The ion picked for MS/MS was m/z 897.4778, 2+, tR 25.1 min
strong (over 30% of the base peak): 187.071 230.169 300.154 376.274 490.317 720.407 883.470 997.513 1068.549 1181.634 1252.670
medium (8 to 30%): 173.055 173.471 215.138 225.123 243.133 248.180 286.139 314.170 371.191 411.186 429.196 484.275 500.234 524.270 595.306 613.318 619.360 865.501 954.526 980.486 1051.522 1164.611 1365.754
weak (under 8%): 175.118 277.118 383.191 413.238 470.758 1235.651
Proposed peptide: ELGELALANYTENK[TMT6plex] (confident)
Mods: a TMT 6/10/11-plex tag on K14; Mass error: +0.0 ppm; Matched intensity: 87%; Backbone bonds with an ion: 12 of 13; Protein's organism: Chaetomium thermophilum; Neutral mass: 1792.941 Da
Identified fragments: y1 +K[TMT6plex] = 376.274 | y2 +N = 490.317 | y3 +E = 619.360 | y4 +T = 720.407 | y5 +Y = 883.470 | y6 +N = 997.513 | y7 +A = 1068.549 | y8 +L = 1181.634 | y9 +A = 1252.670 | y10 +L = 1365.754 | b2 +EL = 243.133 | b3 +G = 300.154 | b4 +E = 429.196 | b6 +LA = 613.318 | y6-NH3 = 980.486 | y7-NH3 = 1051.522 | y8-NH3 = 1164.611 | y9-NH3 = 1235.651 | b2-H2O = 225.123 | b4-H2O = 411.186 | b5-H2O = 524.270 | b6-H2O = 595.306 | a2 = 215.138 | internal GE = 187.071 | internal ELA = 314.170 | internal GELA = 371.191 | internal LGEL = 413.238 | whole tag = 230.169

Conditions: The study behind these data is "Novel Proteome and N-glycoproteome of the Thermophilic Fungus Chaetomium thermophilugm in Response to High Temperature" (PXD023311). Sample organism: Thermochaetoides thermophila. The sample: strain: CGMCC 3.17990; material: mycelium; medium: CCM medium; time: 3 days growth; temperature: 30, 50 and 55 °C mixed in one TMT set; fraction: 6. Proteins were digested with trypsin. Instrument: Q Exactive Plus, HCD.